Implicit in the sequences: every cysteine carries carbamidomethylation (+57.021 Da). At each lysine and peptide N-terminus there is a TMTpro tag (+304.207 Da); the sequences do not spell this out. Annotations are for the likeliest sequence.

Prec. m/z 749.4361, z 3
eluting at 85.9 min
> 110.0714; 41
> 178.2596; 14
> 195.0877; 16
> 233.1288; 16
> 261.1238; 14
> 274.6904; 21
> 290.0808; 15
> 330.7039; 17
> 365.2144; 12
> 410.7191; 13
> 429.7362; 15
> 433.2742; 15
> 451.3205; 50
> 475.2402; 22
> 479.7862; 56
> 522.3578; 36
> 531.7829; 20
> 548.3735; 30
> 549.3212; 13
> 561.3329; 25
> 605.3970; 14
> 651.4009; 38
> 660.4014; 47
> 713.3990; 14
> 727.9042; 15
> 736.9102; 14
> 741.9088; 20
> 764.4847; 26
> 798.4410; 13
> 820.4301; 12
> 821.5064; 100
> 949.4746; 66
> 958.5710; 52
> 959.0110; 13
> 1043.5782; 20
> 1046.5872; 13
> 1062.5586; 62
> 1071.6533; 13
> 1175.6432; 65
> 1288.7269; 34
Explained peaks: 451.32 is y1 +K | 522.36 is y2 +A | 651.40 is y3 +E | 764.48 is y4 +L | 821.51 is y5 +G | 958.57 is y6 +H | 479.79 is y6 2+ | 1071.65 is y7 +I | 433.27 is b1 +Q | 561.33 is b3 +GA | 660.40 is b4 +V | 820.43 is b5 +C | 949.47 is b6 +E | 1062.56 is b7 +L | 1175.64 is b8 +L | 1288.73 is b9 +I | 713.40 is b10 2+ +H | 741.91 is b11 2+ +G | 195.09 is HG internal | 290.08 is CE internal | 110.07 is immonium H
Hits:
#1 QGAVCELLIHGLEAK: confident, 99%
Mods: only the fixed ones | Elemental formula: C87[13C]14H170N22[15N]4O28S | Monoisotopic mass: 2245.2750 Da | Mass error: +5.1 ppm | Explained intensity: 72% | Protein's organism: Mus musculus | Stretches of unproven order: G2-A3

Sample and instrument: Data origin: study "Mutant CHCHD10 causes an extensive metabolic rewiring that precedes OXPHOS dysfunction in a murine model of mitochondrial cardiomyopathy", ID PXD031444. The sample originates from Mus musculus. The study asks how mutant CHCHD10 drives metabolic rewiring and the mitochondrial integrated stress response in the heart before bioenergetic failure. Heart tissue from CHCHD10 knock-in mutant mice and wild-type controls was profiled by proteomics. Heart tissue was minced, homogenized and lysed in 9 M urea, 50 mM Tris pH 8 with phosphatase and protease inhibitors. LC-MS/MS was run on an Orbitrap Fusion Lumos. The sample: material: heart. For digestion, trypsin was used. The spectra come from Orbitrap Fusion Lumos, and fragmentation was by HCD.